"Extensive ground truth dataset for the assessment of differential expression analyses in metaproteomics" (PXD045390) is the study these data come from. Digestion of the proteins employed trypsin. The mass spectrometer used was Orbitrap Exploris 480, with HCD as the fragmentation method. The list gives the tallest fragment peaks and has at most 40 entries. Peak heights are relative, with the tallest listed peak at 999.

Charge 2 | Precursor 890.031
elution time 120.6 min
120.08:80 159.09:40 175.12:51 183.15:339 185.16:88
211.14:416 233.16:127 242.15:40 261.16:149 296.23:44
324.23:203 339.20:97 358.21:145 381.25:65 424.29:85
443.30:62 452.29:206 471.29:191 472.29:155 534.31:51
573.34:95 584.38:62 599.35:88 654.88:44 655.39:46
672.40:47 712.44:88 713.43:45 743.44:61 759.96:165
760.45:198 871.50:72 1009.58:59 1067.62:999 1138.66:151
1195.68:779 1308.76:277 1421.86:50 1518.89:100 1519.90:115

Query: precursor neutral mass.
Evaluating 2 × (m/z − 1.00728) gives 1778.047 Da.

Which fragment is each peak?
175.12 is y1 | 472.29 is y4 | 573.34 is y5 | 672.40 is y6 | 743.44 is y7 | 871.50 is y8 | 1067.62 is y10 | 534.31 is y10++ | 1138.66 is y11 | 1195.68 is y12 | 1308.76 is y13 | 654.88 is y13++ | 1421.86 is y14 | 1518.89 is y15 | 759.96 is y15++ | 261.16 is b2 | 358.21 is b3 | 471.29 is b4 | 584.38 is b5 | 712.44 is b7 | 233.16 is a2 | 443.30 is a4 | 183.15 is int. LP-CO | 211.14 is int. LP | 242.15 is int. IGA | 324.23 is int. LPI | 339.20 is int. IGAP | 381.25 is int. PIIG | 452.29 is int. PIIGA | 120.08 is immonium F | 760.45 is y15++ M+1 | 1519.90 is y15 M+1

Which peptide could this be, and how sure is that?
  FLPIIGAPVQAVTPLSR	0.99